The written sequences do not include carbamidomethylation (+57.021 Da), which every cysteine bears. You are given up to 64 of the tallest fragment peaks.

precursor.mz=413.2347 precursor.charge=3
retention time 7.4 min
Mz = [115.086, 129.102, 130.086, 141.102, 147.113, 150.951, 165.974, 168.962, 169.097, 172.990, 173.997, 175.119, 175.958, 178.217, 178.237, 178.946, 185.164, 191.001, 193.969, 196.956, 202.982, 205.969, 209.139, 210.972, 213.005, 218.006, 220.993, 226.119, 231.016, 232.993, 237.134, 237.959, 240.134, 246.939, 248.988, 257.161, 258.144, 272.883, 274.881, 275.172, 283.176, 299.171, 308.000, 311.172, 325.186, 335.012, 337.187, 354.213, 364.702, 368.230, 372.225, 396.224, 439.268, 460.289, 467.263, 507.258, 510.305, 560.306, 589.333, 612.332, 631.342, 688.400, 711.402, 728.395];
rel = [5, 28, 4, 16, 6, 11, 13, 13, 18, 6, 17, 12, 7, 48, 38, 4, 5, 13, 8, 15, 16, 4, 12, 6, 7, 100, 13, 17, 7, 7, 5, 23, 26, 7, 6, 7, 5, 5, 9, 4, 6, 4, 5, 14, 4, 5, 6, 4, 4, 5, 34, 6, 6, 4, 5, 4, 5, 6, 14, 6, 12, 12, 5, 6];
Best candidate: AKPAAAPASTPQK (confidence 90%)
PTMs: none
Formula: C54H92N16O17
Error: -0.3 ppm
Explained intensity: 18%
Bonds covered: 8 of 12
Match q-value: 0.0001
Residues whose order the peaks leave open: A1-A4, S9-T10
Matched peaks:
147.113,y(1)
275.172,y(2)
372.225,y(3)
560.306,y(5)
631.342,y(6)
728.395,y(7)
364.702,y(7)++
368.230,b(4)
439.268,b(5)
510.305,b(6)
129.102,y(1)-H2O
130.086,y(1)-NH3
257.161,y(2)-H2O
258.144,y(2)-NH3
354.213,y(3)-H2O

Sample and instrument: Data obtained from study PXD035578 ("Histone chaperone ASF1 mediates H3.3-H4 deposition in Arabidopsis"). The sample is from Arabidopsis thaliana. enzyme=trypsin. Fragmentation used: HCD.